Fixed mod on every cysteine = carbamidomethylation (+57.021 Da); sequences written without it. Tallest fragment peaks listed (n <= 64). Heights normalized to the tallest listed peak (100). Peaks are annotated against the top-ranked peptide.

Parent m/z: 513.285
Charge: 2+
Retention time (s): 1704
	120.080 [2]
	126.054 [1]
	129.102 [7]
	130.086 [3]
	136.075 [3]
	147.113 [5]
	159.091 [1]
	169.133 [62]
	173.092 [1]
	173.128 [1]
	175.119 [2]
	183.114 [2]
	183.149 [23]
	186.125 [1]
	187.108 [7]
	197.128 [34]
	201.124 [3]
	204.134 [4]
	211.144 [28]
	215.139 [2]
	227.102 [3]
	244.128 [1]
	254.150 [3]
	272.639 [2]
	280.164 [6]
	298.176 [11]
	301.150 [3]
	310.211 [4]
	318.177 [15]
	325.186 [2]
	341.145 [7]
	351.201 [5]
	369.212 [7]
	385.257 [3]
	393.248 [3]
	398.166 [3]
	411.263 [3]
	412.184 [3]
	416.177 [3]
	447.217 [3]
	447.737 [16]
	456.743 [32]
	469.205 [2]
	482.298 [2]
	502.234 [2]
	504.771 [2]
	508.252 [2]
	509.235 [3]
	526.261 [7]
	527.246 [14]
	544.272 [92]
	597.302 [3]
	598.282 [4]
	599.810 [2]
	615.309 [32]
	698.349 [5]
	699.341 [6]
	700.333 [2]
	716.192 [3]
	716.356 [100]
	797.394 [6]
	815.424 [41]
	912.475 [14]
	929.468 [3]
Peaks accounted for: 147.11 -> y1+ +K, 204.13 -> y2+ +G, 318.18 -> y3+ +N, 447.22 -> y4+ +E, 544.27 -> y5+ +P, 272.64 -> y5++, 615.31 -> y6+ +A, 716.36 -> y7+ +T, 815.42 -> y8+ +V, 912.48 -> y9+ +P, 456.74 -> y9++, 211.14 -> b2+ +LP, 310.21 -> b3+ +V, 411.26 -> b4+ +T, 482.30 -> b5+ +A, 129.10 -> y1-H2O+, 130.09 -> y1-NH3+, 186.13 -> y2-H2O+, 187.11 -> y2-NH3+, 301.15 -> y3-NH3+, 526.26 -> y5-H2O+, 527.25 -> y5-NH3+, 597.30 -> y6-H2O+, 598.28 -> y6-NH3+, 698.35 -> y7-H2O+, 447.74 -> y9-H2O++, 393.25 -> b4-H2O+, 183.15 -> a2+, 504.77 -> p-NH3++, 169.13 -> int(PV-CO), 173.09 -> int(TA), 173.13 -> int(VT-CO), 183.11 -> int(VT-H2O), 197.13 -> int(PV), 201.12 -> int(VT), 227.10 -> int(PE), 280.16 -> int(PVT-H2O), 298.18 -> int(PVT), 341.15 -> int(PEN), 369.21 -> int(PVTA), 398.17 -> int(PENG), 412.18 -> int(APEN)
Potential peptides:
#1 LPVTAPENGK (99%)
Modified residues: none
Elemental formula: C45H76N12O15
Intensity explained: 92%
Protein match: Complement factor H (CFH, P08603)
Residues: 147-156
Measured neutral mass: 1024.555 Da
Termini: one end was not made by the enzyme
Order not fixed by the main ion series: none

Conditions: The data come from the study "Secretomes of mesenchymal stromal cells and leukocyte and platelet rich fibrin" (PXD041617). Organism: Homo sapiens. The study compares the secreted proteome of human bone marrow mesenchymal stromal cells with that of leukocyte- and platelet-rich fibrin, an established growth-factor therapy, in the context of wound healing and regeneration. Conditioned media from three donors per group were analysed by label-free quantitative proteomics, with an additional pooled sample per group. Experimental condition: material: L-PRF conditioned medium; extract: conditioned medium, 3 kDa ultrafiltration. Peptides were produced with trypsin as the protease. Fragmentation by HCD; spectra measured on LTQ Orbitrap Elite.